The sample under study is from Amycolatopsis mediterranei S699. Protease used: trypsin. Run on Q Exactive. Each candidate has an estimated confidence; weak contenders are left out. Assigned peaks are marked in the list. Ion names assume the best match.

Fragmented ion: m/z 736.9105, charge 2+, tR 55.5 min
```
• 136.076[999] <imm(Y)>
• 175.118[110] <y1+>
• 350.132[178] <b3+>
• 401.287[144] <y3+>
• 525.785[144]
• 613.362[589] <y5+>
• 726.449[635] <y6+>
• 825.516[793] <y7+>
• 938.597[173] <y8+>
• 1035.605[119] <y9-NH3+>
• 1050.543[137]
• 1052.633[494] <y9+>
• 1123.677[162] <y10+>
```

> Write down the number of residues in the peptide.
13 amino acid residues.

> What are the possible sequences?
DAYANLVLPDLLR
Confidence: 0.99

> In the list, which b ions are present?
b3.

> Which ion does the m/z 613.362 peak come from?
m/z 613.362: y5+, the last 5 residues (PDLLR), charge 1+.